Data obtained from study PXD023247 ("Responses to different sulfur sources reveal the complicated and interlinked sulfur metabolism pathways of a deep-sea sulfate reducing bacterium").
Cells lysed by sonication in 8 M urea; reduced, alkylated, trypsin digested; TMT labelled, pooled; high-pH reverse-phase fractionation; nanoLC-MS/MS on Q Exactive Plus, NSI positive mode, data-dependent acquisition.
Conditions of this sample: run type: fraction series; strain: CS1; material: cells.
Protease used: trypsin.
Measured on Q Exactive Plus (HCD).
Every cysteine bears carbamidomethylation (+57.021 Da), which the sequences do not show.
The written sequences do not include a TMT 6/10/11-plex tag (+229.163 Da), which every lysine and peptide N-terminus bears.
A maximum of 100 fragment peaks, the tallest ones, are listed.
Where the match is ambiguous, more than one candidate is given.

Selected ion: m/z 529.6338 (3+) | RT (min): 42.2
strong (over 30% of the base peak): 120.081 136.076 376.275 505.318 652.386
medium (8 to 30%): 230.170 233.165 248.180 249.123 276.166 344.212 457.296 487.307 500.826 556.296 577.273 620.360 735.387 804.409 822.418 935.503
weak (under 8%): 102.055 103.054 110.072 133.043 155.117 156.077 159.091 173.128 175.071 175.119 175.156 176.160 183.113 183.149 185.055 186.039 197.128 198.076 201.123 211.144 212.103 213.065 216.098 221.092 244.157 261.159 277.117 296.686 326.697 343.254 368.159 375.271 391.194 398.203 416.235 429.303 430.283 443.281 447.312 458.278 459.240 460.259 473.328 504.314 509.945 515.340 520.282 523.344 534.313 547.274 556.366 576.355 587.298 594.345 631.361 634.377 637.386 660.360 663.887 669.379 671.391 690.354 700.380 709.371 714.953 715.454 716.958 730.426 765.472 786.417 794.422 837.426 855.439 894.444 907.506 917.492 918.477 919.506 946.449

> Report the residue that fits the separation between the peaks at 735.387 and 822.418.
The difference is 87.031, which corresponds to serine (S), residue mass 87.032.

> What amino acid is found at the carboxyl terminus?
K = lysine.

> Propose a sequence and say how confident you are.
NLYN(deam)SLFEK (99%)

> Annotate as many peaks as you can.
376.275: y1; 505.318: y2; 652.386: y3; 326.697: y3^2; 765.472: y4; 344.212: b1; 457.296: b2; 620.360: b3; 735.387: b4; 822.418: b5; 935.503: b6; 487.307: y2-H2O; 244.157: y2-H2O^2; 634.377: y3-H2O; 804.409: b5-H2O; 917.492: b6-H2O; 918.477: b6-NH3; 429.303: a2; 794.422: a5; 907.506: a6; 173.128: internal SL-CO; 183.113: internal SL-H2O; 201.123: internal SL; 233.165: internal LF-CO; 249.123: internal FE-CO; 261.159: internal LF; 277.117: internal FE; 102.055: immonium E; 120.081: immonium F; 136.076: immonium Y; 230.170: whole tag

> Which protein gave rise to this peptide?
MBL fold metallo-hydrolase (E8L03_18580, A0ABX6NJG1), residues 161 to 169 (other genes whose proteins hold it: 1).

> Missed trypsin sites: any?
Zero.

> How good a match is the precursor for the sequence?
With a calculated m/z of 529.6325, the error comes to +2.4 ppm.